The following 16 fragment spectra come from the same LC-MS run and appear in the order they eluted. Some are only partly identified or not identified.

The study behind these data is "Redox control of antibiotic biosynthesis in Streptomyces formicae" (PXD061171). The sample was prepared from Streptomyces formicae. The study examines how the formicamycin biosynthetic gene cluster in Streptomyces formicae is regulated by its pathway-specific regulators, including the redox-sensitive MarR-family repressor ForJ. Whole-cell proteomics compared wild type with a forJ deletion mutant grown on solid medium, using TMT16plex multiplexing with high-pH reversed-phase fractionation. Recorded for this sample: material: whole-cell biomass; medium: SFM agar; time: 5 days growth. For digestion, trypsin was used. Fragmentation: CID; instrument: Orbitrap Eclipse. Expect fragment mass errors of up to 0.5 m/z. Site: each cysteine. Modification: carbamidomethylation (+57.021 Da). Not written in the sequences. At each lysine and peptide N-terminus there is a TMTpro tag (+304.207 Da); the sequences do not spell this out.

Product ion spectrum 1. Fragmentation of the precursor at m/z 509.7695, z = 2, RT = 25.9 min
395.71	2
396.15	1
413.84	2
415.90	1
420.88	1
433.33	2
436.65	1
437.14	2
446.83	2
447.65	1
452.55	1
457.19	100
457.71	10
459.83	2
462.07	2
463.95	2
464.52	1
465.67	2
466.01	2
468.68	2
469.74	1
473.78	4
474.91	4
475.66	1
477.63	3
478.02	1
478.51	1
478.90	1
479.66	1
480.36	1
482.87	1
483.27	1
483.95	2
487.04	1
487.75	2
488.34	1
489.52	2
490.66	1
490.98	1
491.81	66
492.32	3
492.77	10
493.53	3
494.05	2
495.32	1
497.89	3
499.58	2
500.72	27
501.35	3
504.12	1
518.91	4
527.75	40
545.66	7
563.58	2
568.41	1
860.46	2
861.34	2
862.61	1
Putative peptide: none found

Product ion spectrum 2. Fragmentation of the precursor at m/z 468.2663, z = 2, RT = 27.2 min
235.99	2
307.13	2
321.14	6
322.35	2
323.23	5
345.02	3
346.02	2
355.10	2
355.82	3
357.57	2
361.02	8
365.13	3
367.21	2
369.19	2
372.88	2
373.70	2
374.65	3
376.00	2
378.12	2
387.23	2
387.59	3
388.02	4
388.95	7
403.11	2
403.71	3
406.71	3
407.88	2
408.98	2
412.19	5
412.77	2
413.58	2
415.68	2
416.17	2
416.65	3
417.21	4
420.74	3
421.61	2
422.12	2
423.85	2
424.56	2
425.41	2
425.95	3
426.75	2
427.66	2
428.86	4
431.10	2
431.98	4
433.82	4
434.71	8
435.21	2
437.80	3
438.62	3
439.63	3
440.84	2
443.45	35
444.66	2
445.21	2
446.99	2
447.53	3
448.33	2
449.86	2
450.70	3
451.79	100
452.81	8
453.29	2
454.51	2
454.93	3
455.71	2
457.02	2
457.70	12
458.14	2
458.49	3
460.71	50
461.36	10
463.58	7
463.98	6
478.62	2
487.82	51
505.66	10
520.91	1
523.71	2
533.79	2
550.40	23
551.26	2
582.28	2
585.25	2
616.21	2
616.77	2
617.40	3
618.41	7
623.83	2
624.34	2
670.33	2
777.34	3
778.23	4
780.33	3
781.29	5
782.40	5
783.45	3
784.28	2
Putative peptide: not identified

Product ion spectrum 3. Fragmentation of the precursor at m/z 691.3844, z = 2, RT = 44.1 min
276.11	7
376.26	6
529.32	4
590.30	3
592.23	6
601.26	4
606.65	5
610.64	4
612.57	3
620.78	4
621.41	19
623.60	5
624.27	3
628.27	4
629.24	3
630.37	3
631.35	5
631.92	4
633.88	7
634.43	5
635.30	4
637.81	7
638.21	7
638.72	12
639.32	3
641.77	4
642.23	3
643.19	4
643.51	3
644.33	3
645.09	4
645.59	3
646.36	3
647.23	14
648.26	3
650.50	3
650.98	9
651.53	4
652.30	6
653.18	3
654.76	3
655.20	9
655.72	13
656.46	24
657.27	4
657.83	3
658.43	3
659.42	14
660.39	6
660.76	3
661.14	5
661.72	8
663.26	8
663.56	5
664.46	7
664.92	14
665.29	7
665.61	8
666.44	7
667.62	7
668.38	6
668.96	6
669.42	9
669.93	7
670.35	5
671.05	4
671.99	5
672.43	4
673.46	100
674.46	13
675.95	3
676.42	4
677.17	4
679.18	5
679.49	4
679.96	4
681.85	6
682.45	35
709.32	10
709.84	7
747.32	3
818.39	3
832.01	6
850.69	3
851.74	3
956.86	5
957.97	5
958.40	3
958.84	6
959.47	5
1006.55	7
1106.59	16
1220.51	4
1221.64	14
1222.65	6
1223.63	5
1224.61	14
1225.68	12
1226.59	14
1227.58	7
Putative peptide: unknown

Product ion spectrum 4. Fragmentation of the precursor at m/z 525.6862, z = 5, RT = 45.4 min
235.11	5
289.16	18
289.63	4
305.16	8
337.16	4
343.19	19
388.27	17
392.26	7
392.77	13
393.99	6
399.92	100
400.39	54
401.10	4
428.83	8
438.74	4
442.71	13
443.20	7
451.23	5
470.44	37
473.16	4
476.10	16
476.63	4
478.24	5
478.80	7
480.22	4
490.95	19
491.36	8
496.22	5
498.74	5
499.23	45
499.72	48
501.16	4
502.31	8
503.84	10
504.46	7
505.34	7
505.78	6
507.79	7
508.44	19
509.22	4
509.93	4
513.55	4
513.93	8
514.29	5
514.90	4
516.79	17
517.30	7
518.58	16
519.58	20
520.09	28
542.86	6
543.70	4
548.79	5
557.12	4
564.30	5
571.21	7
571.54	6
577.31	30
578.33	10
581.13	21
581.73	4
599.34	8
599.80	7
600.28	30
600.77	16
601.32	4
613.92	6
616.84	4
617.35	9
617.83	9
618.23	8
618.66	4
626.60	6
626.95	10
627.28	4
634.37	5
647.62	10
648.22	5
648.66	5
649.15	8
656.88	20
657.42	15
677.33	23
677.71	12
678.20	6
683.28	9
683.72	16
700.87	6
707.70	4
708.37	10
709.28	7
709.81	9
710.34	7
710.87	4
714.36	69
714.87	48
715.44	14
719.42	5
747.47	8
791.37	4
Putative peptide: SQGGLHAEDIDTSKPHPAR
Confidence: secure, 98%
Runners-up: -
Peaks accounted for: y(5)++ or b(3)++ = 289.16 | y(3) = 343.19 | b(1) = 392.26 | b(6)++ = 442.71 | y(10)+++ = 476.10 | y(4) = 480.22 | b(2)-H2O = 502.31 | y(5) or b(3) = 577.31 | y(13)+++ = 581.13 | b(9)++ = 600.28 | b(4)-NH3 = 617.35 | b(4) = 634.37 | y(9)++ or b(10)++ = 656.88 | b(11)++ = 714.36 | b(5) = 747.47

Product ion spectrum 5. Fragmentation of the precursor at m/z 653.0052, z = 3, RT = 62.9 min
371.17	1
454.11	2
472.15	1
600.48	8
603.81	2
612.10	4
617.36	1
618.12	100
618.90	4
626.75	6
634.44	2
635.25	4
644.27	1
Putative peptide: no confident match

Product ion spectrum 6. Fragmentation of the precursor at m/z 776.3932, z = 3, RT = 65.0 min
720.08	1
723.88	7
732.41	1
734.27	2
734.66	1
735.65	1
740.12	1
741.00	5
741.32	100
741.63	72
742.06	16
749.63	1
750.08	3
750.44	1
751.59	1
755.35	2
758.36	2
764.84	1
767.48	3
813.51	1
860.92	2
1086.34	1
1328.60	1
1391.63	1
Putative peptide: none found

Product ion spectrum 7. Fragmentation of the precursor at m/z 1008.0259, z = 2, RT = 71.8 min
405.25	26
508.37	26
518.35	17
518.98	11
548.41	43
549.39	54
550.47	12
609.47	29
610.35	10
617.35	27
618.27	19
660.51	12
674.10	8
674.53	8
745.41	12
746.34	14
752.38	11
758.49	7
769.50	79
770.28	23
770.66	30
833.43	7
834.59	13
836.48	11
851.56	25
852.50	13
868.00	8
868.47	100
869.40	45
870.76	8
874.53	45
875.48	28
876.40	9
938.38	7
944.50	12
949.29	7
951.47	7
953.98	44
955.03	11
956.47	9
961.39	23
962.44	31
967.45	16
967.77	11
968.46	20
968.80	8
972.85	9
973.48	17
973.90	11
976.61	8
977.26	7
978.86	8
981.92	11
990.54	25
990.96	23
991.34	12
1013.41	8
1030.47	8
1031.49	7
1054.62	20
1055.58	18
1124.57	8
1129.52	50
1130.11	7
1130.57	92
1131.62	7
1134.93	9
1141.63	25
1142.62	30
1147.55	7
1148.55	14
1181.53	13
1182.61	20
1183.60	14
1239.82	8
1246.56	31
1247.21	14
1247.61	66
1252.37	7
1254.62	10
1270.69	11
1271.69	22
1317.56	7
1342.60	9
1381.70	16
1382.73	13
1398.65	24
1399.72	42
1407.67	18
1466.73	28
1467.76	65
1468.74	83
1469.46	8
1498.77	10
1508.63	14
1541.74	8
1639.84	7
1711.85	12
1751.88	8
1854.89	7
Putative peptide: unassigned

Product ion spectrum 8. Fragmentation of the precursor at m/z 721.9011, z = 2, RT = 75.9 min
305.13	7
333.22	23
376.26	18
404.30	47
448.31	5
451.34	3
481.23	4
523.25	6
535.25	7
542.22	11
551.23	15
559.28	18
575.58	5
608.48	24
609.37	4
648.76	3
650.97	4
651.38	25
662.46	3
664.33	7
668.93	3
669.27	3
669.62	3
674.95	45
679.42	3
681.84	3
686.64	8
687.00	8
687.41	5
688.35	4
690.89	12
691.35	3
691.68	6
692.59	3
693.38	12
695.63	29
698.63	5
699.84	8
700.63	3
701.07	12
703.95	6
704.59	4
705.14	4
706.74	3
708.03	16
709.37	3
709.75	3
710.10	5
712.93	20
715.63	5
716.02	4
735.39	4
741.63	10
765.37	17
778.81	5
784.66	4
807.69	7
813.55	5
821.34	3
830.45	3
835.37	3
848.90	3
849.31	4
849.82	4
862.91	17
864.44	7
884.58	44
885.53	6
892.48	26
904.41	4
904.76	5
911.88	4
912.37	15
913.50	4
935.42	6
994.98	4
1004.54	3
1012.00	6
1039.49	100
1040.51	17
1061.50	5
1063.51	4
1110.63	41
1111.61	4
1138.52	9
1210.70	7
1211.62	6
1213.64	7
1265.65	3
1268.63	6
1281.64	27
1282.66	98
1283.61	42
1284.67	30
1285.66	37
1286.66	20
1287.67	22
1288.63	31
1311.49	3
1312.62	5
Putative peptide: VFGIYPEGTR
Confidence: favoured, 70%
Runners-up: something else (outside chance, 30%)
Peaks accounted for: y(3) = 333.22 | a(1) = 376.26 | b(1) = 404.30 | y(5)-NH3 = 542.22 | b(2) = 551.23 | y(5) = 559.28 | b(3) = 608.48 | b(3) iso1 = 609.37 | a(4) = 693.38 | parent-H2O++ = 712.93 | y(7) = 835.37 | b(5) = 884.58 | b(5) iso1 = 885.53 | y(8) = 892.48 | y(9) = 1039.49 | y(9) iso1 = 1040.51 | b(7) = 1110.63 | b(7) iso1 = 1111.61 | b(9) = 1268.63

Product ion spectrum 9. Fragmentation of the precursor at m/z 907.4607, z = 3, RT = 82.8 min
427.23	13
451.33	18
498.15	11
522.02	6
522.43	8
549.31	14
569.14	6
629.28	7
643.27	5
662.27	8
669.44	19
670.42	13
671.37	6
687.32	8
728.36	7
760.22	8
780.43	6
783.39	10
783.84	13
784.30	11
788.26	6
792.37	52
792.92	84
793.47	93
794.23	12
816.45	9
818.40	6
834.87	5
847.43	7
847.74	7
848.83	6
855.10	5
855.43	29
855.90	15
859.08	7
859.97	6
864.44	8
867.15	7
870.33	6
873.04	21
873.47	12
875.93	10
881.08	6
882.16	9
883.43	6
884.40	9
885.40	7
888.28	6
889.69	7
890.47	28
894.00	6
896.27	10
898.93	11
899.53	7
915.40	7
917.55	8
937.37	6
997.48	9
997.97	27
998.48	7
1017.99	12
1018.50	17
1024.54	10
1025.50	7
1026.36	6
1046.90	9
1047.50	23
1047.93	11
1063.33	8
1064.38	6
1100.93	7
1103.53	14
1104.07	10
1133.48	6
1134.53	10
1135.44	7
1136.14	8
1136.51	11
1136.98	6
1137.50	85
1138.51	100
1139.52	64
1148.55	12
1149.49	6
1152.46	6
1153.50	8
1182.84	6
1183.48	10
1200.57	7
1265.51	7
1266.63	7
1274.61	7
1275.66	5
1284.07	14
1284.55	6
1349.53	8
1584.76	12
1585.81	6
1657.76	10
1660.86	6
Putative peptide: DTECVDIPGGPQTETFFAK
Confidence: probable, 95%
Runners-up: -
Peaks accounted for: y(1) = 451.33 | y(2) = 522.43 | y(3) = 669.44 | y(12)-H2O++ = 783.39 | y(12)++ = 792.92 | y(4) = 816.45 | y(5)-H2O = 899.53 | y(5) = 917.55 | b(6) = 1024.54 | b(6) iso1 = 1025.50 | b(7) = 1137.50

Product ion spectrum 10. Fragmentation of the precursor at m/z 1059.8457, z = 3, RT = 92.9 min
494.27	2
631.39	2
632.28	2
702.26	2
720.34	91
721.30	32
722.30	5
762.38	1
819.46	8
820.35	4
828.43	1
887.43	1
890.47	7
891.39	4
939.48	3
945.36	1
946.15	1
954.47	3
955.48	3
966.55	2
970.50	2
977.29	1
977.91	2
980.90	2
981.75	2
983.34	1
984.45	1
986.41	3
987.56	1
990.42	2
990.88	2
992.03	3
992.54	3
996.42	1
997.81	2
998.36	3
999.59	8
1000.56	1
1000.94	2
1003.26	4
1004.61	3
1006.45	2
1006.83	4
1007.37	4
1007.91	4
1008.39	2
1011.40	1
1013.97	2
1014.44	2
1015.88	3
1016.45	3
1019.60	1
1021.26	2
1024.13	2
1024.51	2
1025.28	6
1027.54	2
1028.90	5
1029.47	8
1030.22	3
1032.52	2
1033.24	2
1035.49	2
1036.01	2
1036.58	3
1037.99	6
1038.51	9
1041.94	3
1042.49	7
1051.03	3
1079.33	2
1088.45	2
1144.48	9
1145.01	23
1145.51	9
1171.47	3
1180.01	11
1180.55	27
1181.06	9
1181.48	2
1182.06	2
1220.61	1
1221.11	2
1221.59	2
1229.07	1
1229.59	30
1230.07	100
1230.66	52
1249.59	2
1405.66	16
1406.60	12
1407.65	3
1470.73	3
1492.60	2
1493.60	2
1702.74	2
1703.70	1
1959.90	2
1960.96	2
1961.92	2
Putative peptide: AAWEENDEGVSPLDAASQIAVPEFDGR
Confidence: secure, 99%
Runners-up: -
Peaks accounted for: y(6) = 720.34 | y(6) iso1 = 721.30 | y(7) = 819.46 | y(7) iso1 = 820.35 | y(8) = 890.47 | y(9)-NH3 = 986.41 | y(9)-NH3 iso1 = 987.56 | y(20)++ = 1029.47 | b(19)++ = 1145.01 | b(20)++ = 1180.55 | b(21)++ = 1230.07 | b(10) = 1405.66 | b(10) iso1 = 1406.60 | b(11) = 1492.60 | b(13) = 1702.74 | b(13) iso1 = 1703.70 | b(16) = 1959.90 | b(16) iso1 = 1960.96

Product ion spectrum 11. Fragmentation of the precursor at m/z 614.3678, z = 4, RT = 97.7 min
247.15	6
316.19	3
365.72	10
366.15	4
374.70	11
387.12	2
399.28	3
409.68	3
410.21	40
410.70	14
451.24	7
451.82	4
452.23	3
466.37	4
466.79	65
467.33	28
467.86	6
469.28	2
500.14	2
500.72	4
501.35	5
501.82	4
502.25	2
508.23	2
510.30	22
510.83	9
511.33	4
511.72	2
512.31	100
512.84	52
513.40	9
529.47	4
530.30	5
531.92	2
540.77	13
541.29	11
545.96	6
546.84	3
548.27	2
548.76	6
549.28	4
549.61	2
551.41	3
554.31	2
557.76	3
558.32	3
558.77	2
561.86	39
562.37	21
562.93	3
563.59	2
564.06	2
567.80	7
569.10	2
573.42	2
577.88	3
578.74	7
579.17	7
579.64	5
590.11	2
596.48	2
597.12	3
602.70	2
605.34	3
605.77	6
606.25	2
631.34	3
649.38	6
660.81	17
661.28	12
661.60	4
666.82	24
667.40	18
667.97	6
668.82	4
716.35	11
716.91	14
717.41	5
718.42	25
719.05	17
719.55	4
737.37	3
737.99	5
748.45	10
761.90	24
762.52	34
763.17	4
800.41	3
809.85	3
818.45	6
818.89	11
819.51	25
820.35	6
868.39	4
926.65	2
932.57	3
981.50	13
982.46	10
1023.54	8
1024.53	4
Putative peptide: none found

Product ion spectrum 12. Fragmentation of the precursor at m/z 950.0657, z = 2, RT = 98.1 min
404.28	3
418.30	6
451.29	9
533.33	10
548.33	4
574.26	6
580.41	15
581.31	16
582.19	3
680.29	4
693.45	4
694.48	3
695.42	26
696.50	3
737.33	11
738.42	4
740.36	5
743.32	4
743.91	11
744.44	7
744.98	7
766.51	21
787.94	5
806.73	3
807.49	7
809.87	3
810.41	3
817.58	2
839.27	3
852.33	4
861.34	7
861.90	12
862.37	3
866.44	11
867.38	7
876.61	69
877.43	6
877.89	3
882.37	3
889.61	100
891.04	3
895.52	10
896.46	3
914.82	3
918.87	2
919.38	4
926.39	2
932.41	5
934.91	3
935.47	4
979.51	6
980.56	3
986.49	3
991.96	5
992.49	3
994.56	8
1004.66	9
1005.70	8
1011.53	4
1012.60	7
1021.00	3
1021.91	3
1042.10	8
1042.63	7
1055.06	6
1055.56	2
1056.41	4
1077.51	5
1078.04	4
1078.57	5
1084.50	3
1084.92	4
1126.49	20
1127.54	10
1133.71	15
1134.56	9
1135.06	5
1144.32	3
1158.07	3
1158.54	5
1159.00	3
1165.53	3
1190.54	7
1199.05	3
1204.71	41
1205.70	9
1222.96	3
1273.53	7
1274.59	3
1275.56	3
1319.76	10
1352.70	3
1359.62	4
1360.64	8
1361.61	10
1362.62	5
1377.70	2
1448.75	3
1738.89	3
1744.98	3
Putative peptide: no reliable match

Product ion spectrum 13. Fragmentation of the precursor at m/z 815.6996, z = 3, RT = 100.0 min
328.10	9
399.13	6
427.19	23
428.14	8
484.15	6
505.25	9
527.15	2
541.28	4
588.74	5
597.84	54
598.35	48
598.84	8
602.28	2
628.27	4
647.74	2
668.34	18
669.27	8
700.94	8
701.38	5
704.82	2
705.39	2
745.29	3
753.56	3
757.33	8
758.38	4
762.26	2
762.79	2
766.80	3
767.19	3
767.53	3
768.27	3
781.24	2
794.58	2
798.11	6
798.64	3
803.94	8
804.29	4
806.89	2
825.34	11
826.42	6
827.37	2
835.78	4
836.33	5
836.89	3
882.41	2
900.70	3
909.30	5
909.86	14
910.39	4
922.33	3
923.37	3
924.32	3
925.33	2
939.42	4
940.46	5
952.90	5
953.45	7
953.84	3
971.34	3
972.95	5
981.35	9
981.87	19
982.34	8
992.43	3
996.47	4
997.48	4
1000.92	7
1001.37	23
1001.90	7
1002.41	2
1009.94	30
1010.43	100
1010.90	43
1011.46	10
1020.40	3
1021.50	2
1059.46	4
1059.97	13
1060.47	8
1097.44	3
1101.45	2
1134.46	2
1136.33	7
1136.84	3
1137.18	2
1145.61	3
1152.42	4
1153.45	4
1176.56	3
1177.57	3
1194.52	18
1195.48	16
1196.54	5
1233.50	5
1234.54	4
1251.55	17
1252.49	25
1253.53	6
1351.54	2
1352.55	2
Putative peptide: none found

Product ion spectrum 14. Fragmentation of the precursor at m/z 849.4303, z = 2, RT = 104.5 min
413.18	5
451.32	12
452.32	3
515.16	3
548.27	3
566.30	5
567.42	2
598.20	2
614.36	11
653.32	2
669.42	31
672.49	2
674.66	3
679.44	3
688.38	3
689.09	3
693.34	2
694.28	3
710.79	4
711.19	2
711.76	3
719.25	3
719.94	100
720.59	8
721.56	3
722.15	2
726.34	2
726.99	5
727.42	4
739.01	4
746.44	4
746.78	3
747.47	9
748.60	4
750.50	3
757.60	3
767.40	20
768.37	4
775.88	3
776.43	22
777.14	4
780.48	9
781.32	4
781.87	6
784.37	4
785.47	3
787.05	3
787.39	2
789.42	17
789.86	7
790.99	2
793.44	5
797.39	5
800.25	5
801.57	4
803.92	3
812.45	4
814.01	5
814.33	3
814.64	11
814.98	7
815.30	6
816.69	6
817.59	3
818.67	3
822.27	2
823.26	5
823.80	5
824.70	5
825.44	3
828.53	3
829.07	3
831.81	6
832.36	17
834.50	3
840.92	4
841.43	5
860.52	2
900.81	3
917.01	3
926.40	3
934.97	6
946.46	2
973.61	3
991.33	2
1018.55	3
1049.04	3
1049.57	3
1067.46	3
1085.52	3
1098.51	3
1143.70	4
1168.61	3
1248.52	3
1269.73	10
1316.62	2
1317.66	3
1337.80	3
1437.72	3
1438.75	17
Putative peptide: none found

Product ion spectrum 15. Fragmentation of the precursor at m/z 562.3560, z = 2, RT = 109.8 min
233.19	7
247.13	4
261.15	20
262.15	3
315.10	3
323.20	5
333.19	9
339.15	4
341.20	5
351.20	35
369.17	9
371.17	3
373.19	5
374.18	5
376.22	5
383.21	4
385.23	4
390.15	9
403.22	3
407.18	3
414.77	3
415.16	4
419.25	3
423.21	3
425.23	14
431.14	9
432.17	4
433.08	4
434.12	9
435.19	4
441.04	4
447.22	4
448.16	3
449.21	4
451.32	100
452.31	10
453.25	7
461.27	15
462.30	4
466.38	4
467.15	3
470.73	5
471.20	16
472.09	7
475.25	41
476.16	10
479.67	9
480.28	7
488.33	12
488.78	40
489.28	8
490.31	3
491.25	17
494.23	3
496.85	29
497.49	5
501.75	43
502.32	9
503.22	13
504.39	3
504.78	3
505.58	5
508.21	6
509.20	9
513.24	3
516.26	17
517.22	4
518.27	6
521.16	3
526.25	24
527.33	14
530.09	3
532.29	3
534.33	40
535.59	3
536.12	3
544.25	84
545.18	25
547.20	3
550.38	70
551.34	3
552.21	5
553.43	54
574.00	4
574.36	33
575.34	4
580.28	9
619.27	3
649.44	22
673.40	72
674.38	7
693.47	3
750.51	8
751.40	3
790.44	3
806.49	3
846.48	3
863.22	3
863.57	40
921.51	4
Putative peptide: no reliable match

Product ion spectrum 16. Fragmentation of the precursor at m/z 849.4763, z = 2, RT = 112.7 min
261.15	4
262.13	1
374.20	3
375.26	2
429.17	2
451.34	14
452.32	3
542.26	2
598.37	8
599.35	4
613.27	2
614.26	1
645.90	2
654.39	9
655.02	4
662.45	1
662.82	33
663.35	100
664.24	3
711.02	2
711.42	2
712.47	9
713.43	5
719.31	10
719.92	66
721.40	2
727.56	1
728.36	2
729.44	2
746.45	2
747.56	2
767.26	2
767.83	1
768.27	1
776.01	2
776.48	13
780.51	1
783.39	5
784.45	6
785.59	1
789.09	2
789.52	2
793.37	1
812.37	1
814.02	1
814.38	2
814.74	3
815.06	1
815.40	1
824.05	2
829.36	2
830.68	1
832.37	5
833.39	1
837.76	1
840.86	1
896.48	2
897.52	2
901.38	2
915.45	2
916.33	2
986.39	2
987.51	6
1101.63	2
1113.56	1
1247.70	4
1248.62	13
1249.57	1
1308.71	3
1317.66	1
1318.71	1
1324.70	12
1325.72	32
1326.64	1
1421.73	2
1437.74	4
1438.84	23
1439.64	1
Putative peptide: not identified